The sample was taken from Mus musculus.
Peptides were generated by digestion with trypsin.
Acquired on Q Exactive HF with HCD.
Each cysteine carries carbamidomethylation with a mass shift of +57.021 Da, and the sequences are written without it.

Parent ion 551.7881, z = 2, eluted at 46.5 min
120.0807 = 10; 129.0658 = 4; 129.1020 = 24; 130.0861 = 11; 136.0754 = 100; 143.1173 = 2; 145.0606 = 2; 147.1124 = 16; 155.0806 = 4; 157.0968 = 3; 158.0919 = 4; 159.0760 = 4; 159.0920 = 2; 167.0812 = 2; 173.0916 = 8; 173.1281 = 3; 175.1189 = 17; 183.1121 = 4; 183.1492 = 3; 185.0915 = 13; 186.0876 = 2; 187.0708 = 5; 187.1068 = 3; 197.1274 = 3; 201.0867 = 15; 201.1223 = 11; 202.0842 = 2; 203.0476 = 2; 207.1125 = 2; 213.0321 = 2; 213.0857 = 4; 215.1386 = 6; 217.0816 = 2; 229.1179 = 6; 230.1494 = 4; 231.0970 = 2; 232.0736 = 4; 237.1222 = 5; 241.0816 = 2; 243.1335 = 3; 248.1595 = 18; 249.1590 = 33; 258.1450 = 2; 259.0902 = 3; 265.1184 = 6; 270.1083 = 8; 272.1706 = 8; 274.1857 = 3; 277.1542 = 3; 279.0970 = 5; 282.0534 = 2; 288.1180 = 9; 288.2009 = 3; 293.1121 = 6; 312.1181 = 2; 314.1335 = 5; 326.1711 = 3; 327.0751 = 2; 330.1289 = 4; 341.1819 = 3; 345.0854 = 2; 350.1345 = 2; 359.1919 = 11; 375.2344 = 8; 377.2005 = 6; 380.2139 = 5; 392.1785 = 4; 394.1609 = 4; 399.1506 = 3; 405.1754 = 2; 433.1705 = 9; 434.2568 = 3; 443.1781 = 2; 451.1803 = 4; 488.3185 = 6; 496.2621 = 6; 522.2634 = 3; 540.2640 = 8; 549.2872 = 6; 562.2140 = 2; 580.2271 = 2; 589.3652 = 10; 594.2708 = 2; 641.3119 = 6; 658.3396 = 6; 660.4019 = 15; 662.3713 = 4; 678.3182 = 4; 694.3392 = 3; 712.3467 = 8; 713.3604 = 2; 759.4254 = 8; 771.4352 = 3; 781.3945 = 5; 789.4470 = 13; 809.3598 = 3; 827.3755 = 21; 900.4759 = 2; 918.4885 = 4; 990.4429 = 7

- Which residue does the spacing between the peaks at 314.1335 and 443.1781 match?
  gap=129.0446; residue=glutamate (E); residue mass=129.0426

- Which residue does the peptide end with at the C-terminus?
  R, that is, arginine.

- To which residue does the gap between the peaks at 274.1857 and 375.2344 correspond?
  The spacing comes out at 101.0487. That corresponds to threonine (T), residue mass 101.0477.

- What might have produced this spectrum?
  [+42.0106]-AAEEATLTVR [0.99]

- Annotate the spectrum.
    175.1189 y1
  274.1857 y2
  375.2344 y3
  488.3185 y4
  589.3652 y5
  660.4019 y6
  789.4470 y7
  918.4885 y8
  185.0915 b2
  314.1335 b3
  443.1781 b4
  158.0919 y1-17
  771.4352 y7-18
  900.4759 y8-18
  167.0812 b2-18
  157.0968 a2

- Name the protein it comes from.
  UPF0538 protein C2orf76 homolog (Q9CRW3), residues 2 to 11.

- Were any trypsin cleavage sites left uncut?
  No, none.